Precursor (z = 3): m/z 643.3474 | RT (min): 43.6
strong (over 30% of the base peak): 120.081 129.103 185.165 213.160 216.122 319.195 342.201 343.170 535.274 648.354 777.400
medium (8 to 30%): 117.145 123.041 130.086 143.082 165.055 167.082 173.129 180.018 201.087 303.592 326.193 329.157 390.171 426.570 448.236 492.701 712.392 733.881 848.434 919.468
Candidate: IVELQEPSLAAEISEATK
ID confidence: very strong, 99%
Not ruled out: none close
PTMs: none
Elemental formula: C84H142N20O31
Calculated mass: 1927.0150 Da
Error: +2.8 ppm
Intensity explained: 63%
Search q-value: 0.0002
Source protein: 5-methyltetrahydropteroyltriglutamate--homocysteine methyltransferase (PFDSM3638_06320, A0A5C0XVT0)
Measured neutral mass: 1927.020 Da
Order taken from the database: I1-V2, L4-E6, P7-L9, A16-K18
Ions assigned:
- 129.103: y1-H2O
- 130.086: y1-NH3
- 143.082: int. AA
- 185.165: a2
- 201.087: int. AE
- 213.160: b2
- 319.195: y3
- 342.201: b3
- 448.236: y4
- 535.274: y5
- 648.354: y6
- 712.392: b6
- 777.400: y7
- 848.434: y8
- 919.468: y9

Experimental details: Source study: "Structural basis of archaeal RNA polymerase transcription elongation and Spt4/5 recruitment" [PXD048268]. The biological source of the sample is Pyrococcus furiosus. Sample details: material: His-tag affinity eluate from cell lysate; genotype: His-tagged rpoD (RNA polymerase subunit D); treatment: pulldown bait: His-tagged RNA polymerase; time: 12 hours growth; medium: half-strength SME with yeast extract, peptone, pyruvate; setting: 95 °C, anaerobic. Digested with trypsin. The measurements were made on Q Exactive HF.